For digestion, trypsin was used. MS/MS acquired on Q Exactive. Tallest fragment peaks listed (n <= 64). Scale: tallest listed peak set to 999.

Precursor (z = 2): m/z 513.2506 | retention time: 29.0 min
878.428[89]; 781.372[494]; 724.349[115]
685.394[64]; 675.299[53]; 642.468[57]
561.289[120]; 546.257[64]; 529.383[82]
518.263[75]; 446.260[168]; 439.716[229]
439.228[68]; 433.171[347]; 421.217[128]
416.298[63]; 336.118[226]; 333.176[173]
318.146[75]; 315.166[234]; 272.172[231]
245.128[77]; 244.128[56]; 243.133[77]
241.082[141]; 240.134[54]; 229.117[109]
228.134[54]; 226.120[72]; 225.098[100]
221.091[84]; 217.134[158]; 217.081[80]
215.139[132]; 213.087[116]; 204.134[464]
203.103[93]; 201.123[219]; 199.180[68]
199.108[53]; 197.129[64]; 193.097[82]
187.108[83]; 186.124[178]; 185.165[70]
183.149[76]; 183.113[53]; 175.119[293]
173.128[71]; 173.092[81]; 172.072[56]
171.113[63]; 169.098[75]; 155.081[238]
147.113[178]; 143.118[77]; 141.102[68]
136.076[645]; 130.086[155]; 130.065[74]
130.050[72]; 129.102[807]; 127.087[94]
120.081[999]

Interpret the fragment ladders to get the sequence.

Precursor: m/z 513.2506; charge: 2+; neutral mass: 1024.487 Da.

y series read C-terminus first; origin at water plus a proton (19.018):
y1 147.113: +128.095 = K
y2 204.134: +57.021 = G
y3 333.176: +129.042 = E
y4 446.260: +113.084 = L/I
y5 561.289: +115.029 = D
y6 724.349: +163.060 = Y
y7 781.372: +57.023 = G
y8 878.428: +97.056 = P
Mass difference, last y ion to MH+: 147.07 = F

The matched sequence, FPGYDIEGK, has a theoretical mass of 1024.487 Da. These steps cannot tell L from I.

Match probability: 99%
Fragment annotation: 120.081 is immonium F | 127.087 is internal PG-CO | 129.102 is y1-H2O | 130.086 is y1-NH3 | 136.076 is immonium Y | 147.113 is y1 | 155.081 is internal PG | 186.124 is y2-H2O | 187.108 is y2-NH3 | 193.097 is internal GY-CO | 201.123 is internal DI-CO | 204.134 is y2 | 215.139 is internal IE-CO | 217.134 is a2 | 221.091 is internal GY | 229.117 is internal DI | 243.133 is internal IE | 245.128 is b2 | 315.166 is y3-H2O | 318.146 is internal PGY | 333.176 is y3 | 336.118 is internal GYD | 433.171 is internal PGYD | 439.716 is y8++ | 446.260 is y4 | 546.257 is internal PGYDI | 561.289 is y5 | 675.299 is internal PGYDIE | 724.349 is y6 | 781.372 is y7 | 878.428 is y8